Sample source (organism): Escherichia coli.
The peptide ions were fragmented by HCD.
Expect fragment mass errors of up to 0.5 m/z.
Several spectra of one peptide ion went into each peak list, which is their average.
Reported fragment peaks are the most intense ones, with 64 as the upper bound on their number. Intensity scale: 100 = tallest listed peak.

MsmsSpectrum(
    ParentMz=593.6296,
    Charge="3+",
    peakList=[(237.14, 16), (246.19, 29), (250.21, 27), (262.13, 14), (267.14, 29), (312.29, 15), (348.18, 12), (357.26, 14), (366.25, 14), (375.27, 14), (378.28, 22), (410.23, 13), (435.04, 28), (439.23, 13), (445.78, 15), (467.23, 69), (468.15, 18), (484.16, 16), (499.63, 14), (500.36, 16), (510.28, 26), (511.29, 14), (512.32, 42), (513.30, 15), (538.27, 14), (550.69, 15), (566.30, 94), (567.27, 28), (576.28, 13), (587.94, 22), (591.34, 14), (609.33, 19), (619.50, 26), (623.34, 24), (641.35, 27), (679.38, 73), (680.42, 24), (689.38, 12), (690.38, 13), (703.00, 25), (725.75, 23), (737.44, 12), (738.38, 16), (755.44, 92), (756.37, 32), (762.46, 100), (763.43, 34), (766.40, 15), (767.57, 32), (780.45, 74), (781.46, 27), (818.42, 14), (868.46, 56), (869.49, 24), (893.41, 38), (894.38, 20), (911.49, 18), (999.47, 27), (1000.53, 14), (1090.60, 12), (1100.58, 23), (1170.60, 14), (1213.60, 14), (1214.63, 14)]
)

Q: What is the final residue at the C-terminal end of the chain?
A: Lysine, i.e. K.

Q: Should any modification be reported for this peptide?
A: Modified: yes (acetylation on the N-terminus).

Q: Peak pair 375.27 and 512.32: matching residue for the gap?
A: Gap 137.05: histidine (H), residue mass 137.06.

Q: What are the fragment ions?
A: 246.19 -> y2; 375.27 -> y3; 512.32 -> y4; 641.35 -> y5; 755.44 -> y6; 378.28 -> y6^2+; 868.46 -> y7; 435.04 -> y7^2+; 999.47 -> y8; 500.36 -> y8^2+; 1100.58 -> y9; 1213.60 -> y10; 725.75 -> y12^2+; 467.23 -> b4; 566.30 -> b5; 679.38 -> b6; 780.45 -> b7; 911.49 -> b8; 703.00 -> b12^2+; 767.57 -> b13^2+; 357.26 -> y3-H2O; 623.34 -> y5-H2O; 737.44 -> y6-H2O; 738.38 -> y6-NH3; 762.46 -> b7-H2O; 893.41 -> b8-H2O; 439.23 -> a4; 538.27 -> a5; 550.69 -> y9^2+ or y14^3+; 587.94 -> precursor-H2O^3+; 468.15 -> b4 iso1; 513.30 -> y4 iso1; 567.27 -> b5 iso1; 680.42 -> b6 iso1; 756.37 -> y6 iso1; 763.43 -> b7-H2O iso1; 781.46 -> b7 iso1; 869.49 -> y7 iso1; 894.38 -> b8-H2O iso1; 1000.53 -> y8 iso1

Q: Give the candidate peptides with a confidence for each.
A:
1) (ac)-SAEHVLTMLNEHEVK	99%

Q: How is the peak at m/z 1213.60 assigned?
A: You are looking at y10 at m/z 1213.60, which corresponds to the last 10 residues (LTMLNEHEVK), charge 1+.

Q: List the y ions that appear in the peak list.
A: y2, y3, y4, y5, y6, y7, y8, y9, y10 and y12.

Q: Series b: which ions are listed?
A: b4, b5, b6, b7, b8, b12 and b13.